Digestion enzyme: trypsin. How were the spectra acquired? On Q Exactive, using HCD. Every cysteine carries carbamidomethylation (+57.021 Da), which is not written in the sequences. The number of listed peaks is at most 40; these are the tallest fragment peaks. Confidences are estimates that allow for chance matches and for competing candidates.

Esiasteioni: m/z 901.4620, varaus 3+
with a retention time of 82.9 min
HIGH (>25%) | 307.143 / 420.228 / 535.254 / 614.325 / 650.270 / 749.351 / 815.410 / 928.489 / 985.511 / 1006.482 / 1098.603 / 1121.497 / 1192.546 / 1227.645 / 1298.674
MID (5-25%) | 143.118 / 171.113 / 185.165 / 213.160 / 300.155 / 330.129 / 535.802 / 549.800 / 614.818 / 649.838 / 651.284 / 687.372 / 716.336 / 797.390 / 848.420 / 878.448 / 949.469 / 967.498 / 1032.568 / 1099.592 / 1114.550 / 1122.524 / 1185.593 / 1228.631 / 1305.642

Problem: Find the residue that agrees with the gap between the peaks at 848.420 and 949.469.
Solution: Measured gap 101.049 versus residue mass 101.048: a match to threonine (T).

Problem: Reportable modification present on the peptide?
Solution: No, none to report.

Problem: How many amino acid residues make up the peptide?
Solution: The peptide has 26 residues.

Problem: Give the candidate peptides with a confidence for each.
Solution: YGSLHGTVLGIEAVLADGTVVDDLCK
ID confidence: near certain

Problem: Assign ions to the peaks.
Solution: [(307.143, "y2"), (420.228, "y3"), (535.254, "y4"), (650.270, "y5"), (749.351, "y6"), (848.420, "y7"), (949.469, "y8"), (1006.482, "y9"), (1121.497, "y10"), (1192.546, "y11"), (1305.642, "y12"), (716.336, "b7"), (815.410, "b8"), (928.489, "b9"), (985.511, "b10"), (1098.603, "b11"), (549.800, "b11^2"), (1227.645, "b12"), (614.325, "b12^2"), (1298.674, "b13"), (649.838, "b13^2"), (797.390, "b8-H2O"), (967.498, "b10-H2O"), (143.118, "int. LG-CO"), (171.113, "int. LG"), (185.165, "int. VL-CO"), (213.160, "int. VL"), (300.155, "int. GIE"), (330.129, "int. VDD")]

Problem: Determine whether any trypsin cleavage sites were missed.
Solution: Count: 0.

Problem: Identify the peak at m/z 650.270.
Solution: mz=650.270; ion=y5; description=the last 5 residues (DDLCK), charge 1+

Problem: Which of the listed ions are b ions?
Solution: b7, b8, b9, b10, b11, b12 and b13.